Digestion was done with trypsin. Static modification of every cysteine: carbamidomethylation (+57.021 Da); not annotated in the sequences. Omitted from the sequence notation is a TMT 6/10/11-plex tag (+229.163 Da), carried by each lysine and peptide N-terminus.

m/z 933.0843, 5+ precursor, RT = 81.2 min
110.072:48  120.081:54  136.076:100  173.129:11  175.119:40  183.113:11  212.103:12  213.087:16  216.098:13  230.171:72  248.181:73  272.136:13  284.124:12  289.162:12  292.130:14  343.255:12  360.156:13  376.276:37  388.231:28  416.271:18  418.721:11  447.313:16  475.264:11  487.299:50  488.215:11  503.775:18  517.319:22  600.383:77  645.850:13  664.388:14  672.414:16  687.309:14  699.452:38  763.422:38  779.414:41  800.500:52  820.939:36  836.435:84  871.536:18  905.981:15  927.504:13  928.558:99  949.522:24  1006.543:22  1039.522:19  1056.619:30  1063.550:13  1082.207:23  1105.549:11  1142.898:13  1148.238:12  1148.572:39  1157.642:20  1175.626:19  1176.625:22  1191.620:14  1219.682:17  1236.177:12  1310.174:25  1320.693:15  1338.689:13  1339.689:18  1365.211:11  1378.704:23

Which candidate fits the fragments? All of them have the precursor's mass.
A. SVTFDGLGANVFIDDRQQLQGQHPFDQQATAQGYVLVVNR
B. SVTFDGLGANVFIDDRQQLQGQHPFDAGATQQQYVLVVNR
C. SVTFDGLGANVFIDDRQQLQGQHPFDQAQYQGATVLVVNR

Answer: C (SVTFDGLGANVFIDDRQQLQGQHPFDQAQYQGATVLVVNR).

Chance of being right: 0.99
Annotation:
imm. H: 110.072
imm. F: 120.081
imm. Y: 136.076
y1: 175.119
cleaved tag: 230.171
y2-NH3: 272.136
y2: 289.162
internal-QY: 292.130
internal-PFD: 360.156
y3: 388.231
b2: 416.271
y4: 487.299
internal-PFDQ: 488.215
b3: 517.319
y5: 600.383
b4: 664.388
internal-PFDQAQ: 687.309
y6: 699.452
b5: 779.414
y7: 800.500
b6: 836.435
y8: 871.536
y9: 928.558
b7: 949.522
b8: 1006.543
y10: 1056.619
b28+++: 1105.549
b29+++: 1148.238
b29+++ isotope: 1148.572
b10: 1191.620
y11: 1219.682
b22++: 1310.174
b23++: 1378.704